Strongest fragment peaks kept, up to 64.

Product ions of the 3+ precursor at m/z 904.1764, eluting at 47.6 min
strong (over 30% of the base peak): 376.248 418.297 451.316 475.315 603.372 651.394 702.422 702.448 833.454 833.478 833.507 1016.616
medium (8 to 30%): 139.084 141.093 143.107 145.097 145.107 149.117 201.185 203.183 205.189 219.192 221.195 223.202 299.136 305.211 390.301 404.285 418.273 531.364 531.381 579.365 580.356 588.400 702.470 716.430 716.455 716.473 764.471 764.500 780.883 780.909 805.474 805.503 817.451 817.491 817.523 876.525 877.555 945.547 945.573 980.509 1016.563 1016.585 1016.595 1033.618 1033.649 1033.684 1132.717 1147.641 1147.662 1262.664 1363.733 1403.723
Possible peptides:
- [iTRAQ8plex]-AVQLTQAMDTNTVGVLLAEK[iTRAQ8plex]: high
Modifications: an iTRAQ 8-plex tag on the N-terminus and an iTRAQ 8-plex tag on K20 | Calculated monoisotopic mass: 2709.5196 Da | Mass error: -4.5 ppm | Cleavages seen: 16 of 19 | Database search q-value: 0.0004 | Source protein: Protein transport protein Sec31A (SEC31A, A0ABI7YAX8) | Residues: 730-749 | Taxon: Felis catus | Neutral mass: 2709.507 Da | Order not fixed by the main ion series: T10-T12, G14-V15
Fragment ions:
451.316,y1
580.356,y2
651.394,y3
764.471,y4
877.555,y5
1033.649,y7
1132.717,y8
376.248,b1
475.315,b2
603.372,b3
716.455,b4
817.491,b5
945.573,b6
1016.595,b7
1147.641,b8
1262.664,b9
1016.616,y7-NH3
305.211,tag ion

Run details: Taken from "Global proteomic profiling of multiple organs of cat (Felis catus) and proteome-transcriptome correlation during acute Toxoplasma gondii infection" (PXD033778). Sample source (organism): Felis catus. The sample: time: 7 days post-infection. The protease used was trypsin. Instrument of acquisition: TripleTOF 5600.